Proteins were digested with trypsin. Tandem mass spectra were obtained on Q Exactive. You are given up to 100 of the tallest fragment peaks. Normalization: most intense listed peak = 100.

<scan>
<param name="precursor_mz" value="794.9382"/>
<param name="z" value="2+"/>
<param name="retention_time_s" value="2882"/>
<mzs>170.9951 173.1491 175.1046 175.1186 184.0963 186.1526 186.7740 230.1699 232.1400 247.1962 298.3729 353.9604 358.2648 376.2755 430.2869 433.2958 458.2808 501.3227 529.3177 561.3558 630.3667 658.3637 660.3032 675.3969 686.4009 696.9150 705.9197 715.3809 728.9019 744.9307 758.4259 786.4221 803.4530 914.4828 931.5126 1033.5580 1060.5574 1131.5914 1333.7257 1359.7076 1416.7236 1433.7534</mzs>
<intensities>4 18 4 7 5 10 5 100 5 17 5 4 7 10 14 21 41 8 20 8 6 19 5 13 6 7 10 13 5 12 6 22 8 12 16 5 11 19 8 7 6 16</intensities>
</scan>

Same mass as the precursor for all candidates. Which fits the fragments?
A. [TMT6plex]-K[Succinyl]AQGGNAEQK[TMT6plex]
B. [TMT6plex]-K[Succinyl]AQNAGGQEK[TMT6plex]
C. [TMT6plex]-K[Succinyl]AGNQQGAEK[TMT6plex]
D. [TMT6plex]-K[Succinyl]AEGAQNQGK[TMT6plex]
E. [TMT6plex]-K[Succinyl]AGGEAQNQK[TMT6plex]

The answer is D, [TMT6plex]-K[Succinyl]AEGAQNQGK[TMT6plex]. Ion matches (b and y): 5 for A, 5 for B, 5 for C, 14 for D and 5 for E.

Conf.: 0.90
Assigned peaks:
m/z 376.2755: y1
m/z 433.2958: y2
m/z 561.3558: y3
m/z 675.3969: y4
m/z 803.4530: y5
m/z 931.5126: y7
m/z 1060.5574: y8
m/z 1131.5914: y9
m/z 458.2808: b1
m/z 529.3177: b2
m/z 658.3637: b3
m/z 715.3809: b4
m/z 786.4221: b5
m/z 914.4828: b6
m/z 358.2648: y1-H2O
m/z 430.2869: a1
m/z 501.3227: a2
m/z 630.3667: a3
m/z 758.4259: a5
m/z 230.1699: whole tag